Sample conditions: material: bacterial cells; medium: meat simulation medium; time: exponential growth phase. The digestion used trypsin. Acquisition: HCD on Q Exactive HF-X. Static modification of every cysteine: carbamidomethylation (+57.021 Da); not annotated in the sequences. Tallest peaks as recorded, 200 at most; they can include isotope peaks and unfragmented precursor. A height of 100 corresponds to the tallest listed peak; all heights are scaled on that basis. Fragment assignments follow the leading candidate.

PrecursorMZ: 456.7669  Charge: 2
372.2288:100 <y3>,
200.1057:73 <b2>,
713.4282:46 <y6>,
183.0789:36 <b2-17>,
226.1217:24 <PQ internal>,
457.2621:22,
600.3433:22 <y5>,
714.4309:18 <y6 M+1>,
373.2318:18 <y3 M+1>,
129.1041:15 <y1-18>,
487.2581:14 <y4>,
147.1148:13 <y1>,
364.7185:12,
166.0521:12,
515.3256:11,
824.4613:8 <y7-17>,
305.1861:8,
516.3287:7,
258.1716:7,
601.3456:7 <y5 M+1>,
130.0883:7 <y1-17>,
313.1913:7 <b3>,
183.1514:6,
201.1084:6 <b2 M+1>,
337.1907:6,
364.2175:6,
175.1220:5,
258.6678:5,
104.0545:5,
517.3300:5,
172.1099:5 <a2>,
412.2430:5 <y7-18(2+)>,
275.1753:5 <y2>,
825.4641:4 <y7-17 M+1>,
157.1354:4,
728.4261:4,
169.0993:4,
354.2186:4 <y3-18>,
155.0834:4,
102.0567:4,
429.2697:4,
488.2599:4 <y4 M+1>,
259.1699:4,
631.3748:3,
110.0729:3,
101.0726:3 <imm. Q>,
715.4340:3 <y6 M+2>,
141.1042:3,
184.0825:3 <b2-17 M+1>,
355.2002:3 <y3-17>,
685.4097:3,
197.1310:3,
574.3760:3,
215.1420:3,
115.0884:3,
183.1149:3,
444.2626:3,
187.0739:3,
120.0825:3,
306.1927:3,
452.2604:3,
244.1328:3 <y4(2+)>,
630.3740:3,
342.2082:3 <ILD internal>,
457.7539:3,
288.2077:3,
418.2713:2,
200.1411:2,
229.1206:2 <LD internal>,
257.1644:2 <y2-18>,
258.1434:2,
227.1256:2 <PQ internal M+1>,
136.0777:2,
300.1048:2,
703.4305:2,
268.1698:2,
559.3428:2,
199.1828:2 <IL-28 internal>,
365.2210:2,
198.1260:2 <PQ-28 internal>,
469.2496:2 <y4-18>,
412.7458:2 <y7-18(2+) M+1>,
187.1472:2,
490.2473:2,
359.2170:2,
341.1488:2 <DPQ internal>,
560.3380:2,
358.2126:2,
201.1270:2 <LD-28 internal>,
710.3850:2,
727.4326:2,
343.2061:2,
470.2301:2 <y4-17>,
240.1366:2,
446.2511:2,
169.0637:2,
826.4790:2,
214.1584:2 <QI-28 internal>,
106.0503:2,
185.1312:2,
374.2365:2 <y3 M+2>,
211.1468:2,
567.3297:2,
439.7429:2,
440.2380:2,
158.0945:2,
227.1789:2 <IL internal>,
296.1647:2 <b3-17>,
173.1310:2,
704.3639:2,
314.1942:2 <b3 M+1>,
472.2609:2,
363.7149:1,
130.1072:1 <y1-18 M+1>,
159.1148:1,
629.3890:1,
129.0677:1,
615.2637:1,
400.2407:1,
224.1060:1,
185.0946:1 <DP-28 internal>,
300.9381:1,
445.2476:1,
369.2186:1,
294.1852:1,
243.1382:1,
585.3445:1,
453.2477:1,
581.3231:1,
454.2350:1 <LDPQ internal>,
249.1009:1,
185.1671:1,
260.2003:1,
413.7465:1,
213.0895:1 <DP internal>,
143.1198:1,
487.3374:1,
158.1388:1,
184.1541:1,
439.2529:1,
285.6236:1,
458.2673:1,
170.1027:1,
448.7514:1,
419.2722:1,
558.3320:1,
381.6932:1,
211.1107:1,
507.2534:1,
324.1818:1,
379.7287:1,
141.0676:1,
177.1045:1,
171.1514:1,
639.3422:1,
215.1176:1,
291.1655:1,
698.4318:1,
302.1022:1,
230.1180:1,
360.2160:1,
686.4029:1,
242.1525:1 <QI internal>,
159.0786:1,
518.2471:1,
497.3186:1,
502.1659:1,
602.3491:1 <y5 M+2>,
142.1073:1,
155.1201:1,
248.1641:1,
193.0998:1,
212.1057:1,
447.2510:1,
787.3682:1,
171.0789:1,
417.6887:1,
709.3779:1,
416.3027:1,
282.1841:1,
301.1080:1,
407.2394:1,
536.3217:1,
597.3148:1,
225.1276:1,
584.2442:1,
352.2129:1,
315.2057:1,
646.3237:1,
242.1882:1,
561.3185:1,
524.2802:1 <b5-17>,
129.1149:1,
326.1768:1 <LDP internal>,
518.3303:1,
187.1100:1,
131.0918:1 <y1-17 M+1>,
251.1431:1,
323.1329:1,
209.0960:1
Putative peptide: AQILDPQK
Probability correct: 0.99
Modifications: none; Calculated monoisotopic mass: 911.5076 Da; Explained intensity: 59%; Bond coverage: 6 of 7; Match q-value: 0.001; Protein: Glutathione biosynthesis bifunctional protein GshAB (gshAB, A0AAW9KDN7); Location: 380-387; Species: Carnobacterium maltaromaticum
Probably mixed in: LAPAISPNK (2+), giving 185.1312 [b2], 282.1841 [b3], 358.2126 [y3], 445.2476 [y4], 558.3320 [y5]